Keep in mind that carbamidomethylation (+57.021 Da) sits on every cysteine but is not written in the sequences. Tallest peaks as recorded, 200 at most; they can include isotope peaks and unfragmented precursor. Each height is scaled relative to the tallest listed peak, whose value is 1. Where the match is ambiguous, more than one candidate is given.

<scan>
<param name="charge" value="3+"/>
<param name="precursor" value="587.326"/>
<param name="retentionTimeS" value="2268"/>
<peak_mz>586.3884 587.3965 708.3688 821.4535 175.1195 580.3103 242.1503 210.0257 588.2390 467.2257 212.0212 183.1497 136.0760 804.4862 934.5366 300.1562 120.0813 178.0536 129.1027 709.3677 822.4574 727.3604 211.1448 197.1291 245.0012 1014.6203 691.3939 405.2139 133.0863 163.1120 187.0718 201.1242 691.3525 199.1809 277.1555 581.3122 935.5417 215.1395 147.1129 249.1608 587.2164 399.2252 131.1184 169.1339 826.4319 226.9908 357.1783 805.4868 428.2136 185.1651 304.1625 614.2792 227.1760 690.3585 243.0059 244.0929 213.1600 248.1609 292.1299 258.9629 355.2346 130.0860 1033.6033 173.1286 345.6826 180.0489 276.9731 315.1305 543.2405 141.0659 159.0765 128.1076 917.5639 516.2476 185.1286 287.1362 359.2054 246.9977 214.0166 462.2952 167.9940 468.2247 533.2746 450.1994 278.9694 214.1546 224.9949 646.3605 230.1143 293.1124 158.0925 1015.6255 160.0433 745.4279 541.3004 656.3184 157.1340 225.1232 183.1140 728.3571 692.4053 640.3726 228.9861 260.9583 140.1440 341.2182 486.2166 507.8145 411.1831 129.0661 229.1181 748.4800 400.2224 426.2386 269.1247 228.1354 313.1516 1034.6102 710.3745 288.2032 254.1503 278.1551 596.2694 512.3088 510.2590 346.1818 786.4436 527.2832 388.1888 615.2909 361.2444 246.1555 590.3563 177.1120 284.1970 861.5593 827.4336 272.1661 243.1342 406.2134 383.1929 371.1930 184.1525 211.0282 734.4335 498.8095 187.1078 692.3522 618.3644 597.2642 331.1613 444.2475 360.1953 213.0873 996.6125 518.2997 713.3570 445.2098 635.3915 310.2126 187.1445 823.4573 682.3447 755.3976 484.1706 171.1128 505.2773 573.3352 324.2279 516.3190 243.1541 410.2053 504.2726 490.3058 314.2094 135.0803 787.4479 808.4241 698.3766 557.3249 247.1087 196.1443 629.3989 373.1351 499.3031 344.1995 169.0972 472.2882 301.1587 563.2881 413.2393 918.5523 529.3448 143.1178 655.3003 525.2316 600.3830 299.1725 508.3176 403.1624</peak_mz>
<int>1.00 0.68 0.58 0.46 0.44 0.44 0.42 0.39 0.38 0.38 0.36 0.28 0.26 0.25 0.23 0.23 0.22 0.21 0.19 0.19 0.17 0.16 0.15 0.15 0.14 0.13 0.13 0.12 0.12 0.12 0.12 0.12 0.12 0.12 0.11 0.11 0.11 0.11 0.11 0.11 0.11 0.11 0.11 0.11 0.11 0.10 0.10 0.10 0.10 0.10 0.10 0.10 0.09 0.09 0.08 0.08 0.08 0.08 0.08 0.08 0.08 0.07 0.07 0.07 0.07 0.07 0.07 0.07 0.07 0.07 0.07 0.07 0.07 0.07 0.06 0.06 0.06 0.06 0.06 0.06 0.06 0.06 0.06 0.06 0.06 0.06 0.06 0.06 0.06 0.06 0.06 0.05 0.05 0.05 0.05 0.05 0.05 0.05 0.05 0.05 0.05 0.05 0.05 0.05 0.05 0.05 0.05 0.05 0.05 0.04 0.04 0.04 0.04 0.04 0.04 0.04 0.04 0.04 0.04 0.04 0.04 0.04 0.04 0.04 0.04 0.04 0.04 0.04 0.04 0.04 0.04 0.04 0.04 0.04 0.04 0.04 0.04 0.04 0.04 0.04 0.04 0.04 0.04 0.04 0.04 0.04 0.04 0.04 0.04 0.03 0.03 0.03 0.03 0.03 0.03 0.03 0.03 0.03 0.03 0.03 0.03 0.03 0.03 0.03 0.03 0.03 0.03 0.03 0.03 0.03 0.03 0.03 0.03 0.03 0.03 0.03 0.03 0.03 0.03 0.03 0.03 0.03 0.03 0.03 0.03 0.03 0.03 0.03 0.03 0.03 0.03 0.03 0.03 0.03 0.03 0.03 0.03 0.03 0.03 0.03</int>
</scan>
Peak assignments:
* 175.1195 = y1 +R
* 304.1625 = y2 +E
* 467.2257 = y3 +Y
* 580.3103 = y4 +L
* 708.3688 = y5 +Q
* 821.4535 = y6 +L
* 934.5366 = y7 +I
* 1033.6033 = y8 +V
* 187.0718 = b2 +AD
* 300.1562 = b3 +L
* 428.2136 = b4 +Q
* 543.2405 = b5 +D
* 614.2792 = b6 +A
* 727.3604 = b7 +L
* 826.4319 = b8 +V
* 158.0925 = y1-NH3
* 287.1362 = y2-NH3
* 450.1994 = y3-NH3
* 563.2881 = y4-NH3
* 690.3585 = y5-H2O
* 345.6826 = y5-H2O++
* 410.2053 = b4-H2O
* 525.2316 = b5-H2O
* 596.2694 = b6-H2O
* 808.4241 = b8-H2O
* 159.0765 = a2
* 400.2224 = a4
* 284.1970 = int(ALV)
* 315.1305 = int(QDA)
* 355.2346 = int(ILQ)
* 357.1783 = int(DLQ)
* 399.2252 = int(DALV)
* 405.2139 = int(QLY)
* 518.2997 = int(LQLY)
* 136.0760 = Imm-Y
* 301.1587 = b3 iso1
* 346.1818 = y5-H2O++ iso1
* 406.2134 = int(QLY) iso1
* 468.2247 = y3 iso1
* 581.3122 = y4 iso1
* 709.3677 = y5 iso1
* 710.3745 = y5 iso2
* 728.3571 = b7 iso1
* 822.4574 = y6 iso1
* 823.4573 = y6 iso2
* 827.4336 = b8 iso1
* 935.5417 = y7 iso1
* 1034.6102 = y8 iso1
Top candidate: ADLQDALVILQLYER 99%
PTMs: none; Calculated mass: 1758.9516 Da; Intensity explained: 33%; Bond coverage: 13 of 14; Precursor neutral mass: 1758.956 Da; Residues the ladder does not order: A1-D2

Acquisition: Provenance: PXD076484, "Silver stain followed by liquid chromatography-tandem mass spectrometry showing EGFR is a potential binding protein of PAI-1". The biological source of the sample is Homo sapiens. Protease used: trypsin. Data were collected with HCD fragmentation on Q Exactive Plus.